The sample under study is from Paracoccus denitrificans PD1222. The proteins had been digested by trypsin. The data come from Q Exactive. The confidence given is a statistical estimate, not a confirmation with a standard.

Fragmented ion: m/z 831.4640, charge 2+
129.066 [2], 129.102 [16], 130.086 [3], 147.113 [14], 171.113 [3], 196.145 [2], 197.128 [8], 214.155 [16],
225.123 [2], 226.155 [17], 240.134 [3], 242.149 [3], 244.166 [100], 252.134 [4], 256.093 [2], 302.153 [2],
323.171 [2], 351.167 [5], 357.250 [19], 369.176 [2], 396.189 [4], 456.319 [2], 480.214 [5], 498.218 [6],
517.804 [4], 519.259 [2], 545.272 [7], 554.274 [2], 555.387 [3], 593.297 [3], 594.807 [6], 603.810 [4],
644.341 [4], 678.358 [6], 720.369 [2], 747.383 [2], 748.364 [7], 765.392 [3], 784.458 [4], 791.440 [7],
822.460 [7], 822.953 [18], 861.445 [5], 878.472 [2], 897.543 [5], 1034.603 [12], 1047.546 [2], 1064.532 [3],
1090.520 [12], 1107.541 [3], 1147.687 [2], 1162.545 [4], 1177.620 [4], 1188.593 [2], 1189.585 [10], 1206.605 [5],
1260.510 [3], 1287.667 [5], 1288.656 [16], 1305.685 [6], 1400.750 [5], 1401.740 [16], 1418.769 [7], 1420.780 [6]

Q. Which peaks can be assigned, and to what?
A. 244.166 -> y2, 357.250 -> y3, 822.953 -> precursor-NH3++, 226.155 -> y2-H2O, 1288.656 -> b12-NH3, 1401.740 -> b13-NH3, 214.155 -> a2, 129.102 -> y1-H2O, 147.113 -> y1, 1034.603 -> y9, 1090.520 -> b10-NH3, 1189.585 -> b11-NH3, 545.272 -> b10-H2O++, 822.460 -> precursor-H2O++, 1418.769 -> b13, 748.364 -> b7-NH3, 1305.685 -> b12, 1420.780 -> y13, 594.807 -> b11-H2O++, 498.218 -> b5-NH3, 1400.750 -> b13-H2O, 861.445 -> b8-NH3, 897.543 -> y8, 1287.667 -> b12-H2O, 1206.605 -> b11, 603.810 -> b11++, 644.341 -> b12-H2O++, 784.458 -> y7, 396.189 -> b4-H2O, 517.804 -> y9++, 130.086 -> y1-NH3, 555.387 -> y5, 1107.541 -> b10, 765.392 -> b7, 171.113 -> internal IG, 242.149 -> b2, 878.472 -> b8, 747.383 -> b7-H2O, 1188.593 -> b11-H2O, 225.123 -> b2-NH3, 1147.687 -> y10, 456.319 -> y4, 554.274 -> b10++

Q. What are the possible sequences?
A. QIGDTIHINDVVLPK
Posterior probability: 99%

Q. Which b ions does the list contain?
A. b2, b7, b8, b10, b11, b12 and b13.

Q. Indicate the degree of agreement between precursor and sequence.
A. Theoretical m/z 831.4647; mass error -0.8 ppm.